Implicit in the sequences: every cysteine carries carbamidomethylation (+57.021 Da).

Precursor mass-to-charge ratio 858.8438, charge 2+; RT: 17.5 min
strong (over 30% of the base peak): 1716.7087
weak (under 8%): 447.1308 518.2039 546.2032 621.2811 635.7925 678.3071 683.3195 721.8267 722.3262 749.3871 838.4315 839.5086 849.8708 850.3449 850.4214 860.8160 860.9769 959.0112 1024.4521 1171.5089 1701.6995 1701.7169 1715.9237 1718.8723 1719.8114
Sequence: NCGDVFCDKCTQGR
Reliability: fairly confident
Modified residues: only the fixed ones
Intensity explained: 78%
Observed mass: 1715.673 Da
Order not shown by the fragments: N1-C2, G3-D4, C7-D8, C10-R14
Matched peaks:
- 621.2811: y5
- 749.3871: y6 +K
- 1024.4521: y8 +CD
- 1171.5089: y9 +F
- 635.7925: y10^2 +V
- 721.8267: y12^2 +GD
- 447.1308: b4
- 546.2032: b5 +V
- 518.2039: a5
- 850.3449: parent-17^2
- 1716.7087: parent
- 722.3262: y12^2 iso1

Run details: Sampled organism(s): Arabidopsis thaliana. Recorded for this sample: material: seedlings; time: 10 days; extract: anti-GFP immunoprecipitation. The peptides come from proteins digested with trypsin. Acquisition: CID on timsTOF Pro.